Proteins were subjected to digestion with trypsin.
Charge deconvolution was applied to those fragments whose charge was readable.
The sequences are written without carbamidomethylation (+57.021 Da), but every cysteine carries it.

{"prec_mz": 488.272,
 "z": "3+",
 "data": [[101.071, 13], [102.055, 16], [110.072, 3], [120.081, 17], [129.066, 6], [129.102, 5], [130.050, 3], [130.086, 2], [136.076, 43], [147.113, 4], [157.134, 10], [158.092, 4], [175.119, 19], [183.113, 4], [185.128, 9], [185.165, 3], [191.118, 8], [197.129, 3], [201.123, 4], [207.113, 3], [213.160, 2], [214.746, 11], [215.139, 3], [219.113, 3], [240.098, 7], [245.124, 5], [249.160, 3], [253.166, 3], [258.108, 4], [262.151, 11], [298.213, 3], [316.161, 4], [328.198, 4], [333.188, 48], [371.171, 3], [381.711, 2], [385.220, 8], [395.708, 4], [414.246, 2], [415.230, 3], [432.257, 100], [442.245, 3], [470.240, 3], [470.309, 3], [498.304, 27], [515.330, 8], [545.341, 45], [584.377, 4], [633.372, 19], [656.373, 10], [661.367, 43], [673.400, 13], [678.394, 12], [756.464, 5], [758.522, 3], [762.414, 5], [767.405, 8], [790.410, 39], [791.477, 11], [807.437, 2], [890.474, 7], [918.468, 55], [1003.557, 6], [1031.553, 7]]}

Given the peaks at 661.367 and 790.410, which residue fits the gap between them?
The observed gap, 129.043, agrees with the residue mass of glutamate (E), 129.043.

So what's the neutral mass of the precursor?
With 1.00728 as the proton mass, (m/z − 1.00728) × 3 = 1461.794 Da.

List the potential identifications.
1) IRDLYEQIVASR, probability 99%

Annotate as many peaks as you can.
101.071: imm. Q, 102.055: imm. E, 136.076: imm. Y, 158.092: y1-NH3, 175.119: y1, 185.165: internal IV-CO, 213.160: internal IV, 240.098: internal EQ-H2O, 245.124: y2-NH3, 253.166: b2-NH3, 258.108: internal EQ, 262.151: y2, 316.161: y3-NH3, 328.198: y6-H2O++, 333.188: y3, 385.220: b3, 395.708: b6++, 414.246: y4-H2O, 415.230: y4-NH3, 432.257: y4, 470.309: a4, 498.304: b4, 545.341: y5, 633.372: a5, 656.373: y6-NH3, 661.367: b5, 673.400: y6, 762.414: a6, 790.410: b6, 890.474: a7, 918.468: b7, 1003.557: a8, 1031.553: b8

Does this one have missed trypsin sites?
Yes: after R2 (1 in all).